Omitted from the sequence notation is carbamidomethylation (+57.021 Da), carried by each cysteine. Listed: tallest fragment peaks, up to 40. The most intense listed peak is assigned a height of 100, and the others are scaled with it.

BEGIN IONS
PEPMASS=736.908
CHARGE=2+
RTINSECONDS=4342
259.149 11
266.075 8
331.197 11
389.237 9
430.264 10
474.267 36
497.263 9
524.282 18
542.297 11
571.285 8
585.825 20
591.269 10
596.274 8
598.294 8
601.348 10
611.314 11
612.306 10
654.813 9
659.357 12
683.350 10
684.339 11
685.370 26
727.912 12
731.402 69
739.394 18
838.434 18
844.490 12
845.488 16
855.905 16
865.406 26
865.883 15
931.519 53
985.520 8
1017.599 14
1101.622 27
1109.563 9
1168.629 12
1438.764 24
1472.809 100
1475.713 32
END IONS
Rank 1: VGSQGLSIGSLPTTR - 90%
Modifications: none
Molecular formula: C62H109N19O22
Bonds covered: 5 of 14
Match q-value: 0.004
Source protein: SusC-like TonB-dependent receptor (Fjoh_0403, A5FMY7)
Protein positions: 1059-1073
Taxon: Flavobacterium johnsoniae
Cleavage: one end was not made by the enzyme
Stretches of unproven order: V1-Q4, G5-L6, G9-L11, P12-R15
Identified fragments:
| m/z | ion |
|---|---|
| 1472.81 | p |
| 731.40 | y7 |
| 931.52 | y9 |
| 474.27 | y4 |
| 1101.62 | y11 |
| 524.28 | b6-H2O |
| 727.91 | p-H2O²⁺ |
| 844.49 | y8 |
| 611.31 | b7-H2O |
| 542.30 | b6 |
| 612.31 | b7-NH3 |

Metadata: Sample from Flavobacterium johnsoniae. The sample: medium: CYE medium. Digest: trypsin. Data were collected on timsTOF Pro.